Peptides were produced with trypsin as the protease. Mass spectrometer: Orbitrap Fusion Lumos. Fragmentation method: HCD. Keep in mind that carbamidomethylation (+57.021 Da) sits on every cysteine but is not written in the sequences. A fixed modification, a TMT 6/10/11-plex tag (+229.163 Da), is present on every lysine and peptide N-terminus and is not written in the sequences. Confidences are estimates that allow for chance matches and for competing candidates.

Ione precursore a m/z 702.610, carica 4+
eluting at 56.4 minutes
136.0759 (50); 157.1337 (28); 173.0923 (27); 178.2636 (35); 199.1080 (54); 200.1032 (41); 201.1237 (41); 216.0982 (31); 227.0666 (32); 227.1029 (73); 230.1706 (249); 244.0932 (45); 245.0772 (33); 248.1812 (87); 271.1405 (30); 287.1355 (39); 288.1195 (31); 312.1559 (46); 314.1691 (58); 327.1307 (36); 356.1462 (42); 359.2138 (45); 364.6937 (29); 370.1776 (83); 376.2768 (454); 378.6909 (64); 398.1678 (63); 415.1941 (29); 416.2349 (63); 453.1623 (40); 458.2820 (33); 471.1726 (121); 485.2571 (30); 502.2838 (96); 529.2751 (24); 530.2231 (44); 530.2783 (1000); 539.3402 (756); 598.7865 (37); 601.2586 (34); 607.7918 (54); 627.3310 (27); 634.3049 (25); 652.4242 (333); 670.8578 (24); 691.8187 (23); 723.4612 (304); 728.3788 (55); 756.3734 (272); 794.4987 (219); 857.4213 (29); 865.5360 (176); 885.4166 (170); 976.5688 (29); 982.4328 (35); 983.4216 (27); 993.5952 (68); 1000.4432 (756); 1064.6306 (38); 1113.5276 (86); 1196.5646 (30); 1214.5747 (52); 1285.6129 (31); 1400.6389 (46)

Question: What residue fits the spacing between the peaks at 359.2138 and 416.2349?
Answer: That is a gap of 57.0211, so it matches glycine (G) (residue mass 57.0215).

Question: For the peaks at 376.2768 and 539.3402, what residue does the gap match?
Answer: The step is 163.0634; tyrosine (Y) has residue mass 163.0633 and matches it.

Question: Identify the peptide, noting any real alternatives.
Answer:
1. EGNPEEDLTADQTNAQAAALYK - 0.99

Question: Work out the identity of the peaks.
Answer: y(1) 376.2768, y(2) 539.3402, y(3) 652.4242, y(4) 723.4612, y(5) 794.4987, y(6) 865.5360, y(7) 993.5952, y(8) 1064.6306, b(1) 359.2138, b(2) 416.2349, b(3) 530.2783, b(4) 627.3310, b(5) 756.3734, b(6) 885.4166, b(7) 1000.4432, b(8) 1113.5276, b(9) 1214.5747, b(10) 1285.6129, b(11) 1400.6389, y(7)-17 976.5688, b(7)-18 982.4328, b(7)-17 983.4216, b(9)-18 1196.5646, a(3) 502.2838, a(5) 728.3788, a(6) 857.4213, internal TA 173.0923, internal PE-28 199.1080, internal AQ 200.1032, internal TN 216.0982, internal ED-18 227.0666, internal PE 227.1029, internal DQ 244.0932, internal ED 245.0772, internal AQA 271.1405, internal TNA 287.1355, internal TAD 288.1195, internal PEE 356.1462, internal GNPE 398.1678, internal QTNA 415.1941, internal PEED 471.1726, immonium Y 136.0759, cleaved tag 230.1706